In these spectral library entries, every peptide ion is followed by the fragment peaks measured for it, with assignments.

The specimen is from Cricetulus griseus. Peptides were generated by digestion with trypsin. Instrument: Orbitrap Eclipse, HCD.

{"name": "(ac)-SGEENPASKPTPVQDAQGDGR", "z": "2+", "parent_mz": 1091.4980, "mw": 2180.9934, "mz_values": [187.070, 216.135, 232.140, 256.129, 316.113, 384.222, 404.187, 445.155, 498.267, 541.192, 542.177, 559.197, 582.326, 603.281, 656.244, 684.843, 710.265, 718.308, 727.284, 812.404, 814.322, 846.369, 869.427, 925.412, 933.950, 1042.485, 1069.494, 1082.513, 1082.996, 1083.483, 1140.523, 1143.543, 1240.586, 1368.674, 1455.725, 1579.708, 1623.807, 1624.790, 1950.865, 1952.896], "intensity_values": [0.060, 0.040, 0.346, 0.050, 0.117, 0.290, 0.057, 0.111, 0.033, 0.046, 0.035, 0.144, 0.038, 0.251, 0.082, 0.075, 0.054, 0.053, 0.133, 0.305, 0.069, 0.064, 0.115, 0.048, 0.052, 0.228, 0.052, 0.135, 0.292, 0.156, 0.044, 0.052, 1.000, 0.135, 0.089, 0.120, 0.098, 0.082, 0.116, 0.040], "ion": ["b2", "int SK", "y2", "int PAS", "b3", "int PASK", "y4", "b4", "", "b5-H2O", "b5-NH3", "b5", "int PASKPT", "y6", "b6", "y13 2+", "b7-NH3", "y7", "b7", "y16 2+", "b8", "y8", "y17 2+", "", "y18 2+", "y10", "", "", "parent-NH3 2+", "", "b11", "y11", "y12", "y13", "y14", "b15", "y16", "", "b19", ""]}
Assignment confidence: high

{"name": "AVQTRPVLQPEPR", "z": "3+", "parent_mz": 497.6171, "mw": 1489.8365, "mz_values": [166.060, 169.133, 171.112, 175.118, 187.143, 197.127, 207.112, 209.103, 215.139, 227.103, 234.145, 237.135, 249.637, 272.171, 322.187, 454.305, 469.324, 488.247, 510.291, 541.271, 596.842, 620.315, 651.867, 652.370, 652.853, 660.870, 663.823, 672.311, 695.418, 695.824, 718.393, 739.430, 777.359, 778.358, 779.360, 780.353, 785.394, 865.537, 880.409, 1049.570], "intensity_values": [0.123, 0.078, 0.151, 0.201, 0.340, 0.094, 0.121, 0.307, 0.072, 0.065, 0.062, 0.152, 0.073, 0.349, 0.133, 0.078, 0.225, 0.135, 0.061, 0.123, 0.261, 0.066, 0.076, 0.121, 0.060, 1.000, 0.067, 0.232, 0.064, 0.085, 0.071, 0.202, 0.079, 0.190, 0.410, 0.091, 0.212, 0.081, 0.062, 0.099], "ion": ["", "", "b2", "y1", "", "", "", "", "", "", "", "", "y4 2+", "y2", "", "", "", "", "", "", "y10 2+", "", "y11-H2O 2+", "", "", "y11 2+", "", "", "", "", "", "", "", "", "", "", "", "", "", ""]}
Assignment confidence: high

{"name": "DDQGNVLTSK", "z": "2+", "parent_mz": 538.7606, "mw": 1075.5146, "mz_values": [129.102, 130.086, 136.075, 143.117, 147.113, 171.113, 173.127, 175.118, 185.055, 187.143, 197.127, 203.065, 215.138, 228.134, 231.060, 234.144, 248.087, 335.191, 359.121, 382.170, 414.731, 423.221, 448.275, 464.242, 532.248, 547.347, 647.275, 661.395, 663.284, 677.357, 718.408, 719.403, 748.317, 804.350, 829.437, 846.463, 861.400, 877.464, 962.446, 964.378], "intensity_values": [0.637, 0.128, 0.135, 0.160, 0.349, 0.245, 0.224, 0.252, 0.398, 0.290, 0.193, 0.416, 0.272, 0.146, 0.415, 0.393, 0.173, 0.645, 0.118, 0.119, 0.337, 0.138, 0.448, 0.144, 0.137, 0.196, 0.148, 0.181, 0.185, 0.217, 1.000, 0.271, 0.377, 0.134, 0.303, 0.249, 0.204, 0.155, 0.181, 0.168], "ion": ["y1-H2O", "y1-NH3", "", "", "y1", "", "", "", "", "int LT-CO", "int LT-H2O", "a2", "int LT", "", "b2", "y2", "", "y3", "b3", "", "y8-H2O 2+", "", "y4", "", "", "y5", "", "y6", "", "", "y7", "", "", "", "y8-NH3", "y8", "", "", "", ""]}
Assignment confidence: high